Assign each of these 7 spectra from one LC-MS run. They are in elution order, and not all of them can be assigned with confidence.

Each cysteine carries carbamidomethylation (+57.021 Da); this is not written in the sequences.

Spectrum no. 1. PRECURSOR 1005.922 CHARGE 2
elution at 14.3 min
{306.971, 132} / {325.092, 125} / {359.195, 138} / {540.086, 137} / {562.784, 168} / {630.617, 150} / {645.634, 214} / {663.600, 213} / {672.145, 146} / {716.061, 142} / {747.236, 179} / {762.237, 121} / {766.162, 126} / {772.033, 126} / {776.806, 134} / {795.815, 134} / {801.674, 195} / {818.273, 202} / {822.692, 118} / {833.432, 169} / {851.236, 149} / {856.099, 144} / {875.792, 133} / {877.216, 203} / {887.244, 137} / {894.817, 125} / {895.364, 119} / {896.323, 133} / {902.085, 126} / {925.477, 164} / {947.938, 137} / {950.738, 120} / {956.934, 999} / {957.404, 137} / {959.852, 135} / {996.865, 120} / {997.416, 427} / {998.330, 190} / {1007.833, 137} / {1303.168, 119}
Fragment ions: y8 = 895.364, prec-H3PO4++ = 956.934, prec-NH3++ = 997.416
Top hit: (-17.03)-QSLGHGQHGSGSGQSPS(+79.97)PSR, very weak, 30% / (-17.03)-QSLGHGQHGSGSGQS(+79.97)PSPSR, very weak, 15% / (-17.03)-QSLGHGQHGSGSGQSPSPS(+79.97)R, very weak, 10%

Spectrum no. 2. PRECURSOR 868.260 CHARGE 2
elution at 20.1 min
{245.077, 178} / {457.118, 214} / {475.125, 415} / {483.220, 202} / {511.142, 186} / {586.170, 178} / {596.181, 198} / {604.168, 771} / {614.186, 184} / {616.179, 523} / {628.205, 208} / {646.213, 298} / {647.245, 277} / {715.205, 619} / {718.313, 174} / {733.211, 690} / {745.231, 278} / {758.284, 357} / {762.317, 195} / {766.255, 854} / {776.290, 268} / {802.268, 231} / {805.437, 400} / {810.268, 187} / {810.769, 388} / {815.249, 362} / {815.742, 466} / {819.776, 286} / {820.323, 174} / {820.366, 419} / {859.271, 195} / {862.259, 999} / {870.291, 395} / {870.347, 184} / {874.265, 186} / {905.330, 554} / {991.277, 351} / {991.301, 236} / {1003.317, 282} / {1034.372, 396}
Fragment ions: y5 = 616.179, y6 = 745.231, y7 = 874.265, y8 = 1003.317, b4 = 475.125, b5 = 604.168, b6 = 733.211, b7 = 862.259, b8 = 991.301, y6-H3PO4 = 647.245, y7-H3PO4 = 776.290, y8-H3PO4 = 905.330, y9-H3PO4 = 1034.372, b4-H2O = 457.118, b5-H2O = 586.170, b6-H2O = 715.205, prec-H2O++ = 859.271, int(DE) = 245.077
Top hit: DDEDEEEEEEVSDS(+79.97), weak, 60% / DDEDEEEEEEVS(+79.97)DS, very weak, 30%
Source protein: Smad nuclear-interacting protein 1 (SNIP1, Q8TAD8)
Protein's organism: Homo sapiens

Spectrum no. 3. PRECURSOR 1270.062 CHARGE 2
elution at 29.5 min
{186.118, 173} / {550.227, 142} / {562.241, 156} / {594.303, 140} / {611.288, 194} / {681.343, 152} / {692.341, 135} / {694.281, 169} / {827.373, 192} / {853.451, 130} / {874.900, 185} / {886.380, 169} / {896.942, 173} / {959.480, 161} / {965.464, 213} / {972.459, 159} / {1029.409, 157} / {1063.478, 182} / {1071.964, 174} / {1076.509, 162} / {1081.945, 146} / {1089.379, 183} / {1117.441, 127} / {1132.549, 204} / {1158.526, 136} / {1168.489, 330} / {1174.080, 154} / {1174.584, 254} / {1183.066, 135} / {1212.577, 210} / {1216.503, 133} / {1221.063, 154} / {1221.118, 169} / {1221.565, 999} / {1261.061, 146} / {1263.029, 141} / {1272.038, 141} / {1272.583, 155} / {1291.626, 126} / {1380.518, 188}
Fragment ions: y6 = 692.341, b6 = 681.343, b20++ = 1168.489, prec-H3PO4++ = 1221.063, prec-H2O++ = 1261.061
Top hit: GMIIEHEGDRPSS(+79.97)KTEIEMDGK, very weak, 25% / GMIIEHEGDRPS(+79.97)SKTEIEMDGK, very weak, 25% / GMIIEHEGDRPSSKT(+79.97)EIEMDGK, very weak, 10%

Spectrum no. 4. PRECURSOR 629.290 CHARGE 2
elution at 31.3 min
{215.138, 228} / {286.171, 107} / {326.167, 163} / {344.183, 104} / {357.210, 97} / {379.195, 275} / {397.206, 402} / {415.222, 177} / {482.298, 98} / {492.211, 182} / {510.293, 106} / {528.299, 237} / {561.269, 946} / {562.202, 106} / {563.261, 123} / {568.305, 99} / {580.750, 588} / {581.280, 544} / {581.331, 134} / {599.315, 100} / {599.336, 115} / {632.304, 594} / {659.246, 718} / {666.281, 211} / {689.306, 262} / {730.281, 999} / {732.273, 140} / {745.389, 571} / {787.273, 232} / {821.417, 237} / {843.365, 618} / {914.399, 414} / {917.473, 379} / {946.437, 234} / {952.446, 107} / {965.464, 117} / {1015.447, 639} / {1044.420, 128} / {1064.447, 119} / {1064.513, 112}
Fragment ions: y5 = 659.246, y6 = 730.281, y7 = 843.365, y8 = 914.399, y9 = 1015.447, b3 = 344.183, b4 = 415.222, b5 = 528.299, b6 = 599.336, y5-H3PO4 = 561.269, y6-H3PO4 = 632.304, y6-CH4SO = 666.281, y7-H3PO4 = 745.389, y9-H3PO4 = 917.473, b3-H2O = 326.167, b4-H2O = 397.206, b5-H2O = 510.293, b6-H2O = 581.331, b9-H2O = 946.437, a2 = 215.138, int(TALA) = 357.210
Top hit: EITALAPS(+79.97)TM(+15.99)K, moderate, 65% / EITALAPST(+79.97)M(+15.99)K, very weak, 30%

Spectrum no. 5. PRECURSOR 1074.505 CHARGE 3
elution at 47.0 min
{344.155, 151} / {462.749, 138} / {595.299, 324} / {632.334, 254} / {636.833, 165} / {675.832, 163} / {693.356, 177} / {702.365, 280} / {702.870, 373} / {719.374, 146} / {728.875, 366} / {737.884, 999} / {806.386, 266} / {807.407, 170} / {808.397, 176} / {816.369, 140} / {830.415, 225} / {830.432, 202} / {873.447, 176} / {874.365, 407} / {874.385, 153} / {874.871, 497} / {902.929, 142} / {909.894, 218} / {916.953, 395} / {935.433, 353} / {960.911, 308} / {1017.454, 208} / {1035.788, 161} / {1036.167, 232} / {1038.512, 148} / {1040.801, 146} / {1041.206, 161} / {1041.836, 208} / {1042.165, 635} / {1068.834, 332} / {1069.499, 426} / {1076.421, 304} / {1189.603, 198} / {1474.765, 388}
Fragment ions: y6 = 632.334, y7 = 719.374, y8 = 806.386, y9 = 935.433, y17++ = 874.365, y18++ = 909.894, b4 = 344.155, b11 = 1189.603, b11++ = 595.299, b13++ = 702.365, b14 = 1474.765, b14++ = 737.884, b17++ = 873.447, b18++ = 916.953, b13-H2O++ = 693.356, b14-H2O++ = 728.875, b21-H3PO4++ = 1038.512, prec-H3PO4+++ = 1041.836, prec-NH3+++ = 1068.834, b13++ 13C = 702.870, y17++ 13C = 874.871, prec-H3PO4+++ 13C = 1042.165
Top hit: GTQGPEQQHLLITAPSSSSSS(+79.97)LESSASALDR, very weak, 35% / GTQGPEQQHLLITAPSSSSS(+79.97)SLESSASALDR, very weak, 30% / GTQGPEQQHLLITAPSSSS(+79.97)SSLESSASALDR, very weak, 15% / GTQGPEQQHLLITAPSSS(+79.97)SSSLESSASALDR, very weak, 5%
Source protein: Tumor necrosis factor receptor superfamily member 1B (TNFRSF1B, P20333)
Protein's organism: Homo sapiens

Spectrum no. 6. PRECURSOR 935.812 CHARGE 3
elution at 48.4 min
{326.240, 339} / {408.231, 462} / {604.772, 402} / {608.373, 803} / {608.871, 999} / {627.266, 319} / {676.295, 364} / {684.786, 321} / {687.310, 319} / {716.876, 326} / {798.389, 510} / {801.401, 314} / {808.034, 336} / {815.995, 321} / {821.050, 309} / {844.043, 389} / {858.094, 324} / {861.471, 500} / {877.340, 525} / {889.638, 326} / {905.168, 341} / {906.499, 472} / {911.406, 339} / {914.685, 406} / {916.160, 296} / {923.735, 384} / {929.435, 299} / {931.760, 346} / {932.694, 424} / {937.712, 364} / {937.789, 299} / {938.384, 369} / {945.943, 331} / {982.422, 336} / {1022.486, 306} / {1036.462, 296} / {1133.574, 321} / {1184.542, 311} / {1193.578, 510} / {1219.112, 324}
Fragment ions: y11++ = 608.373, b7 = 798.389, y11++ 13C = 608.871
Top hit: AENLLEQGET(+79.97)PQTVPAQILVGHKPR, very weak, 35% / AENLLEQGETPQT(+79.97)VPAQILVGHKPR, very weak, 20%

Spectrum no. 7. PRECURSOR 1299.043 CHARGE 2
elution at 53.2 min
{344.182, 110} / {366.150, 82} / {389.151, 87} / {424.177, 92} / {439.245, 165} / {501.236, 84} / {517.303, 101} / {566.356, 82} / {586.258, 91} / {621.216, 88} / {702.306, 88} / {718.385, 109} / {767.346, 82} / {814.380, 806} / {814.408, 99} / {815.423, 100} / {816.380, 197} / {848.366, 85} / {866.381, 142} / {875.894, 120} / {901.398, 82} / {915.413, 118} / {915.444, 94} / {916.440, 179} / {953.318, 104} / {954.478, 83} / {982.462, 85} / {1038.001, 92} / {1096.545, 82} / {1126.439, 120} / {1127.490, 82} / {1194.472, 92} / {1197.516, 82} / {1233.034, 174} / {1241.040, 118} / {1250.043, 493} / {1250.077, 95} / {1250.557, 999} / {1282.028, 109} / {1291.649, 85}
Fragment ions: y6 = 814.380, y7 = 915.444, b3 = 389.151, y18-H3PO4++ = 982.462, b11-H3PO4 = 1127.490, prec-H3PO4++ = 1250.043
Top hit: LCDFGSAS(+79.97)HVADNDITPY(+79.97)LVSR, very weak, 25% / LCDFGS(+79.97)ASHVADNDITPY(+79.97)LVSR, very weak, 15% / LCDFGSAS(+79.97)HVADNDITPYLVS(+79.97)R, very weak, 10% / LCDFGS(+79.97)ASHVADNDITPYLVS(+79.97)R, very weak, 5%

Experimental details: Taxon: Homo sapiens. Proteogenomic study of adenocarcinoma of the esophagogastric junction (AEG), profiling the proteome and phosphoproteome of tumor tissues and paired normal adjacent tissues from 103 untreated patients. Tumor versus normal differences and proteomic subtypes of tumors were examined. Protein cleavage by trypsin. Spectra were acquired on autoflex.